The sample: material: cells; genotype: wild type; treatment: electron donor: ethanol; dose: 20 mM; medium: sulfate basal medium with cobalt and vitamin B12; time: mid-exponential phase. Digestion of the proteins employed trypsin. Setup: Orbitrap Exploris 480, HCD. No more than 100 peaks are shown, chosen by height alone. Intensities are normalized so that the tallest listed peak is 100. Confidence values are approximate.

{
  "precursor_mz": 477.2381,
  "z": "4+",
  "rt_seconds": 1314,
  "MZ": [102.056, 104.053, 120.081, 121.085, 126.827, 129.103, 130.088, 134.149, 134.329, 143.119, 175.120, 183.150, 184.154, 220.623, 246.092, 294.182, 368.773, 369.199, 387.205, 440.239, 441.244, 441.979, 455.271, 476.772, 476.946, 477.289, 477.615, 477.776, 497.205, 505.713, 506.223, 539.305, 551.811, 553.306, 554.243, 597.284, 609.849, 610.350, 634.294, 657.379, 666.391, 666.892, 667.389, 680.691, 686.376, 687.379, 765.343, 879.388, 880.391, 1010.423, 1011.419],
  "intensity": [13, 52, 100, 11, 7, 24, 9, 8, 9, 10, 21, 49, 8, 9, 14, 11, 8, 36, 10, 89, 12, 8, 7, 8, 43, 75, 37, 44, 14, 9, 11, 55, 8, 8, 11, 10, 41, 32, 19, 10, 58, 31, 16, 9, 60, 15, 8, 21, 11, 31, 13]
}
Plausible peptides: {"MNMPHEAAAGPIFVAGHR": 0.90}
Modifications: none; Calculated monoisotopic mass: 1904.9138 Da; Cleavages seen: 8 of 17; From protein: GDP-L-fucose synthase (fcl, A0A4P6HH43); Position in protein: 1-18; Neutral mass: 1904.923 Da
Fragment assignments: [(102.056, "imm. E"), (104.053, "imm. M"), (120.081, "imm. F"), (121.085, "imm. F 13C"), (175.120, "y1"), (220.623, "y4++"), (246.092, "b2"), (369.199, "y3"), (440.239, "y4"), (441.244, "y4 13C"), (497.205, "b10-NH3++"), (505.713, "b10++"), (539.305, "y5"), (554.243, "b11++"), (686.376, "y6"), (687.379, "y6 13C"), (1010.423, "b10"), (1011.419, "b10 13C")]